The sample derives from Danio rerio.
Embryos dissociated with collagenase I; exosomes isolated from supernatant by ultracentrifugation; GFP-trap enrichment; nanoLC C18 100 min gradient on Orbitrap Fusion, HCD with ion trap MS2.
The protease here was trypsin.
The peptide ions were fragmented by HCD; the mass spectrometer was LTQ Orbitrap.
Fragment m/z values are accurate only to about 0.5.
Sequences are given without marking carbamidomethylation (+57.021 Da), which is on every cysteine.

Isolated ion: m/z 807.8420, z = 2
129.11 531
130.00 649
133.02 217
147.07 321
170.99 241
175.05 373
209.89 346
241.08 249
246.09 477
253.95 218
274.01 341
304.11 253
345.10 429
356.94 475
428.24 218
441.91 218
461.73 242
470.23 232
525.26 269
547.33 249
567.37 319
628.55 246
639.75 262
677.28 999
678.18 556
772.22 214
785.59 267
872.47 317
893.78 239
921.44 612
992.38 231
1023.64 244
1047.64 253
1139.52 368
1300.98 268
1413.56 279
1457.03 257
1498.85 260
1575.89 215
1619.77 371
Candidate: MASGEFAEDPCSSVK (0.90)
Mods: only the fixed ones; Molecular formula: C66H103N17O26S2; Calculated mass: 1613.6702 Da; Error: -0.4 ppm; Protein match: Catenin alpha-1 (ctnna1, Q9PVF8); Residues: 106-120; Observed mass: 1613.669 Da; Order taken from the database: M1-E5, E8-D9, P10-S13
Peak labels:
129.11 → y1-H2O
130.00 → y1-NH3
147.07 → y1
175.05 → a2
246.09 → y2
677.28 → y6
678.18 → y6 isotope
921.44 → y8
992.38 → y9
1139.52 → y10